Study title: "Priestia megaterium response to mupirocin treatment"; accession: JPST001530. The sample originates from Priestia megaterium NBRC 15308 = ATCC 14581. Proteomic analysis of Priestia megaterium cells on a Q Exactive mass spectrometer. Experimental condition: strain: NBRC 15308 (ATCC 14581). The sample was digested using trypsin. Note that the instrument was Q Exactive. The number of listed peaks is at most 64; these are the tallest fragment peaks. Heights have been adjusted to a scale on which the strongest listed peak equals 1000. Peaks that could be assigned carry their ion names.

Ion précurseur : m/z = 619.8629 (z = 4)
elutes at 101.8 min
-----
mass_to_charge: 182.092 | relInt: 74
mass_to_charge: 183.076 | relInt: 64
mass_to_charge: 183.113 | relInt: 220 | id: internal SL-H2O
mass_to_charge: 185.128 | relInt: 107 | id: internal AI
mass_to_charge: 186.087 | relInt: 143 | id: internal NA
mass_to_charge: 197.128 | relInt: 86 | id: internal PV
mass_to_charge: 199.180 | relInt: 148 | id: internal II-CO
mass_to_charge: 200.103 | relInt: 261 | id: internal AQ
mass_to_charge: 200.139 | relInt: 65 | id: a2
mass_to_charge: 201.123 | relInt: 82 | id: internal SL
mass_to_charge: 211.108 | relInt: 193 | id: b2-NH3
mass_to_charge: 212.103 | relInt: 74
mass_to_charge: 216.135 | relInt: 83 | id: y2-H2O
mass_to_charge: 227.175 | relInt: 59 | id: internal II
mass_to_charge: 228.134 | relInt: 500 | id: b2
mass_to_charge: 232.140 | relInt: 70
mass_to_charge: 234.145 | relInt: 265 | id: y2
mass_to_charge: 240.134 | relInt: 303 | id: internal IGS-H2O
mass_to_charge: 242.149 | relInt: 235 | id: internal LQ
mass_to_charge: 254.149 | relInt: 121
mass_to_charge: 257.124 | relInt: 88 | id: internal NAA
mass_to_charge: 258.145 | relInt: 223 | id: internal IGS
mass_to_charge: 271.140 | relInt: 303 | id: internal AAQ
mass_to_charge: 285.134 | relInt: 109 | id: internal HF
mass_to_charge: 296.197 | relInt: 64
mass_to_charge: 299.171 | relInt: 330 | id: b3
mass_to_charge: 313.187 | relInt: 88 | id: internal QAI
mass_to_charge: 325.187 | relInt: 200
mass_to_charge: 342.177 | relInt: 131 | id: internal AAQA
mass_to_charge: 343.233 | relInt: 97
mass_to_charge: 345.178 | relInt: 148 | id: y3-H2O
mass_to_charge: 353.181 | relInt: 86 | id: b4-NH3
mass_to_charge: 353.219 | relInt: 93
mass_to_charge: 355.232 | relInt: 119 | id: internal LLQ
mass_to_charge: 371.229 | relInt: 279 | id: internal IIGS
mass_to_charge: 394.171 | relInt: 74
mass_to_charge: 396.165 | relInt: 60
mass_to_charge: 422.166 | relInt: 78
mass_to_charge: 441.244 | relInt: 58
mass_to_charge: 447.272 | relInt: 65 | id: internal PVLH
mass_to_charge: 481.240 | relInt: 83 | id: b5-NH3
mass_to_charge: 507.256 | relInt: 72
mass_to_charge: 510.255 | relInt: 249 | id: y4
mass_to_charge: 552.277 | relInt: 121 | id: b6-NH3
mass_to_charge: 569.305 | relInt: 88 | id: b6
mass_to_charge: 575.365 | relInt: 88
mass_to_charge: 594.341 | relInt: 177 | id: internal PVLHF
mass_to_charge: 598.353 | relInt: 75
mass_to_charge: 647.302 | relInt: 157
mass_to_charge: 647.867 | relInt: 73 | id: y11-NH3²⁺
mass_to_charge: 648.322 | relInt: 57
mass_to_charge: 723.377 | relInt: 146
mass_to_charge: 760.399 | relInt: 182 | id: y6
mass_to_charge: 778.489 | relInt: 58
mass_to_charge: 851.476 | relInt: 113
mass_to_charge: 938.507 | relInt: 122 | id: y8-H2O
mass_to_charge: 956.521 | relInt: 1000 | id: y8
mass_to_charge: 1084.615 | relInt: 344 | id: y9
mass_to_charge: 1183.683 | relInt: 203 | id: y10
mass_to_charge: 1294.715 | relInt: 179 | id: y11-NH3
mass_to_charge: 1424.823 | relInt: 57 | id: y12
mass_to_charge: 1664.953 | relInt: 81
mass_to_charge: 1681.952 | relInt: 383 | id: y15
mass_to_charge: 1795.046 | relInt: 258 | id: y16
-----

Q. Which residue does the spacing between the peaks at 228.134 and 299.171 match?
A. The step is 71.037; alanine (A) has residue mass 71.037 and matches it.

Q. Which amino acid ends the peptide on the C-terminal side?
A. That is lysine (K).

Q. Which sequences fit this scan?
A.
- LNAAQAIIGSLLQVKPVLHFESK | very high